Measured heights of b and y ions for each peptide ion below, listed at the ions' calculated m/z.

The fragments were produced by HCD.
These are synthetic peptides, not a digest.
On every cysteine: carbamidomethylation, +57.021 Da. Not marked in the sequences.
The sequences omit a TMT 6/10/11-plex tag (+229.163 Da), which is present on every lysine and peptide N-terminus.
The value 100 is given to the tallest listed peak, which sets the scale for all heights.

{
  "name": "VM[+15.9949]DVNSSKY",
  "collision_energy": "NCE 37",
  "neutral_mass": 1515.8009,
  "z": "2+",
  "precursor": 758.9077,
  "mz": [182.081, 329.239, 476.274, 539.339, 591.301, 626.371, 668.371, 690.369, 713.403, 804.412, 827.446, 891.444, 926.514, 1041.541],
  "y": [5, 98, 9, 45, 38, 91, 6, 11, 58, 9, 98, 8, 100, 41],
  "label": ["y1", "b1", "b2", "y2", "b3", "y3", "b8^2", "b4", "y4", "b5", "y5", "b6", "y6", "y7"]
}

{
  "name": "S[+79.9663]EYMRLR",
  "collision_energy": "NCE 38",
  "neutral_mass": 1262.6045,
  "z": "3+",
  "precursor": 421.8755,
  "mz": [175.119, 222.656, 288.176, 288.203, 369.708, 397.169, 434.229, 444.304, 526.211, 689.274],
  "y": [98, 7, 12, 46, 100, 10, 12, 4, 5, 3],
  "label": ["y1", "y3^2", "y4^2", "y2", "y5^2", "b1", "y6^2", "y3", "b2", "b3"]
}

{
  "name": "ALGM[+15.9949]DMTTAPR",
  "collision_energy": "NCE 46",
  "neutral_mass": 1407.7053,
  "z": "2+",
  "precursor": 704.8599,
  "mz": [175.119, 272.172, 301.207, 343.209, 414.291, 444.257, 471.313, 545.304, 618.348, 676.345, 733.375, 791.372],
  "y": [48, 46, 100, 30, 35, 28, 39, 9, 2, 49, 12, 12],
  "label": ["y1", "y2", "b1", "y3", "b2", "y4", "b3", "y5", "b4", "y6", "b5", "y7"]
}

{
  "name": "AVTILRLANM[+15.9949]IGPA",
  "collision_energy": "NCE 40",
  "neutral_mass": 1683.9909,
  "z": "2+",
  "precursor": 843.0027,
  "mz": [187.108, 244.129, 301.207, 357.213, 400.276, 498.842, 501.323, 534.361, 591.382, 614.407, 664.900, 727.492, 883.593, 996.677, 1067.714, 1181.757],
  "y": [94, 51, 100, 4, 47, 6, 43, 12, 64, 73, 13, 39, 6, 5, 5, 11],
  "label": ["y2", "y3", "b1", "y4", "b2", "b7^2", "b3", "b8^2", "b9^2", "b4", "b10^2", "b5", "b6", "b7", "b8", "b9"]
}

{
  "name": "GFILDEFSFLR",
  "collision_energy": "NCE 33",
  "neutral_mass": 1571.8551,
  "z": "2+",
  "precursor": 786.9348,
  "mz": [175.119, 287.192, 288.203, 434.260, 435.271, 522.303, 547.344, 570.308, 660.428, 669.372, 775.455, 798.414, 904.498, 913.441, 1026.526, 1051.566, 1138.598, 1139.609, 1285.667, 1286.678, 1398.751],
  "y": [92, 34, 11, 52, 12, 6, 43, 4, 24, 39, 100, 90, 30, 11, 15, 8, 13, 15, 8, 9, 6],
  "label": ["y1", "b1", "y2", "b2", "y3", "y4", "b3", "y9^2", "b4", "y5", "b5", "y6", "b6", "y7", "y8", "b7", "b8", "y9", "b9", "y10", "b10"]
}

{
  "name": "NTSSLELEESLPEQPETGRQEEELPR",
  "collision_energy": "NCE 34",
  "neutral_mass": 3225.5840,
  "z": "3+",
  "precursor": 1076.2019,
  "mz": [175.119, 272.172, 344.213, 385.256, 445.261, 514.298, 532.293, 607.810, 619.325, 643.341, 720.857, 732.409, 784.887, 861.452, 897.935, 900.442, 974.536, 997.993, 1062.514, 1103.578, 1127.035, 1214.612, 1232.621, 1319.653, 1421.675, 1432.737, 1526.743],
  "y": [41, 35, 32, 40, 14, 27, 18, 20, 33, 24, 15, 31, 21, 100, 27, 14, 36, 11, 18, 27, 7, 11, 20, 21, 9, 10, 14],
  "label": ["y1", "y2", "b1", "y3", "b2", "y4", "b3", "y10^2", "b4", "y5", "y12^2", "b5", "y13^2", "b6", "y15^2", "y7", "b7", "y17^2", "y18^2", "b8", "y19^2", "y10", "b9", "b10", "b23^2", "b11", "b25^2"]
}

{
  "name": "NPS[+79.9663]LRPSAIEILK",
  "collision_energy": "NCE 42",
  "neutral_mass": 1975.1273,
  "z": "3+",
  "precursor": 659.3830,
  "mz": [344.213, 376.276, 441.266, 489.360, 550.350, 602.444, 628.400, 684.942, 731.486, 915.608, 1002.640, 1099.692],
  "y": [100, 97, 4, 56, 3, 38, 5, 13, 30, 4, 4, 16],
  "label": ["b1", "y1", "b2", "y2", "y8^2", "y3", "y9^2", "y10^2", "y4", "y6", "y7", "y8"]
}

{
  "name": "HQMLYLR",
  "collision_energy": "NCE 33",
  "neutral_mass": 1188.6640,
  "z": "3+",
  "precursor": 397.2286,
  "mz": [175.119, 184.118, 248.147, 288.203, 313.668, 367.229, 370.210, 451.266, 495.288, 564.350, 626.328, 695.391, 823.449],
  "y": [87, 19, 98, 27, 9, 100, 4, 95, 63, 82, 13, 35, 4],
  "label": ["y1", "b1^2", "b2^2", "y2", "b3^2", "b1", "b4^2", "y3", "b2", "y4", "b3", "y5", "y6"]
}